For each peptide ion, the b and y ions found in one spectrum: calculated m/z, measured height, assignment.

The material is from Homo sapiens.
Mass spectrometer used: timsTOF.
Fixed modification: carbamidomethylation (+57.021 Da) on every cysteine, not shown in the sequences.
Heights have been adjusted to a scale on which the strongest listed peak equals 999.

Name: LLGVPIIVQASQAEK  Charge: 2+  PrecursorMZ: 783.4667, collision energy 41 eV
284.197 723 b3
383.265 584 b4
475.251 191 y4
761.379 234 y7
860.447 755 y8
973.531 999 y9
1183.668 319 y11

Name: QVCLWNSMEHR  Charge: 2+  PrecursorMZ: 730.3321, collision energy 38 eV
312.178 607 y2
388.165 163 b3
441.220 533 y3
501.249 584 b4
572.261 289 y4
659.293 74 y5
773.336 999 y6
959.415 614 y7
1072.499 289 y8
1232.530 155 y9

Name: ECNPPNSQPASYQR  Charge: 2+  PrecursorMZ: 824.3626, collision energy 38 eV
290.081 325 b2
404.123 330 b3
466.241 376 y3
501.176 220 b4
553.273 298 y4
624.310 596 y5
712.272 174 b6
721.363 999 y6
799.304 412 b7
849.421 257 y7
927.362 280 b8
936.453 243 y8
1095.452 266 b10
1147.549 362 y10
1244.602 128 y11
1358.645 165 y12

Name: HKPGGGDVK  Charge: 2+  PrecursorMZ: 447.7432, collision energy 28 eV
266.161 999 b2
418.230 301 y4
475.251 601 y5
532.273 737 y6
534.278 854 b6
629.325 941 y7
649.305 786 b7
757.420 534 y8

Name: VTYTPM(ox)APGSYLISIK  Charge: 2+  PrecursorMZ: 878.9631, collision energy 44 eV
347.229 66 y3
364.187 620 b3
460.313 132 y4
465.234 66 b4
573.397 229 y5
877.412 566 b8
880.514 782 y8
934.434 138 b9
977.567 247 y9
1048.604 223 y10
1195.639 355 y11
1292.692 999 y12
1393.740 54 y13

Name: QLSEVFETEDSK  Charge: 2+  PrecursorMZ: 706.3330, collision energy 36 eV
242.150 989 b2
349.172 766 y3
458.225 669 b4
478.214 941 y4
579.262 999 y5
708.305 369 y6
833.404 514 b7
855.373 650 y7
954.441 330 y8
1170.516 359 y10

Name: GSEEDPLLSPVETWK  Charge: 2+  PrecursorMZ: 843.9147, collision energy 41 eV
403.146 726 b4
518.173 963 b5
728.310 472 b7
759.404 490 y6
841.394 82 b8
846.436 999 y7
959.520 91 y8
1072.604 445 y9
1169.656 372 y10

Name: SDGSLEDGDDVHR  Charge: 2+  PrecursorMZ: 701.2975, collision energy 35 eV
260.088 99 b3
312.178 316 y2
347.120 357 b4
411.246 443 y3
460.204 583 b5
526.273 185 y4
589.246 344 b6
641.300 285 y5
698.322 999 y6
704.273 50 b7
813.349 832 y7
876.322 393 b9
942.391 488 y8
991.349 154 b10
1055.475 497 y9
1090.417 131 b11
1142.507 411 y10
1199.529 276 y11
1227.476 190 b12

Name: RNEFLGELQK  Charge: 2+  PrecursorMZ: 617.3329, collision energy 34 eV
275.171 115 y2
388.255 254 y3
400.194 155 b3
517.298 101 y4
547.262 300 b4
574.320 48 y5
660.346 193 b5
687.404 163 y6
717.368 228 b6
834.472 163 y7
846.410 999 b7
959.495 185 b8
963.515 121 y8
1077.557 85 y9
1087.553 113 b9

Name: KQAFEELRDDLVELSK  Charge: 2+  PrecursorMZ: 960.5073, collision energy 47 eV
347.229 999 y3
476.271 702 y4
688.424 738 y6
733.352 684 b6
803.451 468 y7
918.478 279 y8
1187.663 360 y10
1573.786 531 b13

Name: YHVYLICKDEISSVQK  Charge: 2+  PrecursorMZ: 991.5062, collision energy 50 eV
400.198 999 b3
461.272 847 y4
676.345 98 b5
789.429 597 b6
790.430 771 y7
905.457 771 y8
949.460 315 b7
1033.552 380 y9
1193.583 489 y10
1419.751 576 y12